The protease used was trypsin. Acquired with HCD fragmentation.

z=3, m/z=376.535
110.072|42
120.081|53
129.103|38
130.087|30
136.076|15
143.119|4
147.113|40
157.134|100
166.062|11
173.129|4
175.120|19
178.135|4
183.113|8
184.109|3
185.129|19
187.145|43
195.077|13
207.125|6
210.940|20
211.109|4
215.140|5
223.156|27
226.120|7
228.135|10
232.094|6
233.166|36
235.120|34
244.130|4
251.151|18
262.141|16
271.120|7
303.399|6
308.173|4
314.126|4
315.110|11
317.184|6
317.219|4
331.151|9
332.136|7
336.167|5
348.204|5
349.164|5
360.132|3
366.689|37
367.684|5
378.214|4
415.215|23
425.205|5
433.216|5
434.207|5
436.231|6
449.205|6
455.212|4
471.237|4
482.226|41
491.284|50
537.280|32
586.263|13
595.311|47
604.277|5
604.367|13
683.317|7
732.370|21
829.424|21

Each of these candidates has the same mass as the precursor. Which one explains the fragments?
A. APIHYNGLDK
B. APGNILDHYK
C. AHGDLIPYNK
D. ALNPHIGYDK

D, which is ALNPHIGYDK. Matches (b and y ions) = 2 for A, 2 for B, 1 for C and 10 for D.

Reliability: almost certain, 99%
Marked peaks: 157.134 -> a2; 595.311 -> y5; 110.072 -> imm H; 482.226 -> y4; 147.113 -> y1; 129.103 -> y1-H2O; 366.689 -> y6^2+; 235.120 -> internal PH; 130.087 -> y1-NH3; 223.156 -> internal HI-CO; 415.215 -> y7^2+; 829.424 -> y7; 732.370 -> y6; 185.129 -> b2; 251.151 -> internal HI; 262.141 -> y2; 136.076 -> imm Y; 228.135 -> internal LN; 683.317 -> internal PHIGYD; 449.205 -> internal IGYD; 207.125 -> internal PH-CO; 348.204 -> internal PHI; 349.164 -> internal NPH; 425.205 -> y3; 471.237 -> internal HIGY; 308.173 -> internal HIG; 378.214 -> b4-H2O; 244.130 -> y2-H2O